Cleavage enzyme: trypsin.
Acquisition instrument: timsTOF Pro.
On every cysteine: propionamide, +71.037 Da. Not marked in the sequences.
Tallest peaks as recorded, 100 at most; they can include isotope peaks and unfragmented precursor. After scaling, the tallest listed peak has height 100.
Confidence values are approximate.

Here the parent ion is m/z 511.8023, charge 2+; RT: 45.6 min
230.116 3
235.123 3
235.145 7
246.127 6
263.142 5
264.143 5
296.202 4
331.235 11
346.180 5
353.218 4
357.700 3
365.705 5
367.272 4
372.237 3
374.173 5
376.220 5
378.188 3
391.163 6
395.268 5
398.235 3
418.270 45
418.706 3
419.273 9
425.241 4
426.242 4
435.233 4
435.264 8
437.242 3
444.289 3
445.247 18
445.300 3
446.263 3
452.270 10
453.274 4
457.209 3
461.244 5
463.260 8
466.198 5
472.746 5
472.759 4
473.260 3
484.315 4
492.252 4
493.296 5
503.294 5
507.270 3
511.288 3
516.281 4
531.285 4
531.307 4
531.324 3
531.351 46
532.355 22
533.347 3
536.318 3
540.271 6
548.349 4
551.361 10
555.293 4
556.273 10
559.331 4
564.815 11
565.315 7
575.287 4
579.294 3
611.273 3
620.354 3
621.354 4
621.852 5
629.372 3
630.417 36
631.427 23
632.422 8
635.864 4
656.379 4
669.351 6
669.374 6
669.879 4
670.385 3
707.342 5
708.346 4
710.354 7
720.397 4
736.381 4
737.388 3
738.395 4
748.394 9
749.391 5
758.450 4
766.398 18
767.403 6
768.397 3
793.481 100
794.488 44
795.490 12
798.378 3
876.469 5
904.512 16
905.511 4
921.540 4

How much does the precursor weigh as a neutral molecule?
1021.590 Da, calculated as (m/z − 1.00728) × 2.

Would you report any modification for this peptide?
No, none to report.

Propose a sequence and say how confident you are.
TQYVLSLAK
Probability: 0.99

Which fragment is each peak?
331.235: y3, 418.270: y4, 531.351: y5, 630.417: y6, 793.481: y7, 921.540: y8, 230.116: b2, 492.252: b4, 876.469: b8, 904.512: y8-NH3, 452.270: y8-H2O 2+, 503.294: parent-NH3 2+, 419.273: y4 isotope, 532.355: y5 isotope, 794.488: y7 isotope, 795.490: y7 2nd isotope, 905.511: y8-NH3 isotope